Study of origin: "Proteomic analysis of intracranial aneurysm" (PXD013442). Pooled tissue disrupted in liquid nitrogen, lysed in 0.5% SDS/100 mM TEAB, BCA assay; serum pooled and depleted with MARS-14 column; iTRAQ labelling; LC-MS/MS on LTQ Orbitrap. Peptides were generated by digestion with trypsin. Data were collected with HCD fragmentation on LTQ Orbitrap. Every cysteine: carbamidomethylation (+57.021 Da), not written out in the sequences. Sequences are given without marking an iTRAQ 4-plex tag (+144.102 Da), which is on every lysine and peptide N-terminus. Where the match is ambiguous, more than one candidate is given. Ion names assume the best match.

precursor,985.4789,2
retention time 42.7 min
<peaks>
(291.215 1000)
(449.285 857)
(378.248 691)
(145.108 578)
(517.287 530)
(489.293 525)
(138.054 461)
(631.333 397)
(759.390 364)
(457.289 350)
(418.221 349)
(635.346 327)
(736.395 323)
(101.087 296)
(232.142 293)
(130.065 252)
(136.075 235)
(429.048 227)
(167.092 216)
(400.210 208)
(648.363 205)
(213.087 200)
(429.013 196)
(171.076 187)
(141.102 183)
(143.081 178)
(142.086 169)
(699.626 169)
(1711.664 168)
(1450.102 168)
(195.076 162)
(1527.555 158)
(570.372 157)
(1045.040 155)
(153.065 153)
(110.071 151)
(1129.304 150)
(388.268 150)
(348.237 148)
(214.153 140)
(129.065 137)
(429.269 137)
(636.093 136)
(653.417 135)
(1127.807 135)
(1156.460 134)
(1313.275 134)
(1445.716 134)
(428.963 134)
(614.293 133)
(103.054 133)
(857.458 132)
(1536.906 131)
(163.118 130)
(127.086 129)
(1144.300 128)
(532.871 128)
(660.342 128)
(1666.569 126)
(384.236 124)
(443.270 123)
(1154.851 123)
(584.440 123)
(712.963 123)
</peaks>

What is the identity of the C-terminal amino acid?
K = lysine.

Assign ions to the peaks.
291.215 y1
378.248 y2
449.285 y3
635.346 y5
736.395 y6
232.142 b1
418.221 b2
517.287 b3
631.333 b4
759.390 b5
400.210 b2-H2O
489.293 a3
145.108 cleaved tag

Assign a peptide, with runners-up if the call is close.
SWVNQMESQTGEASK
Probability: 99%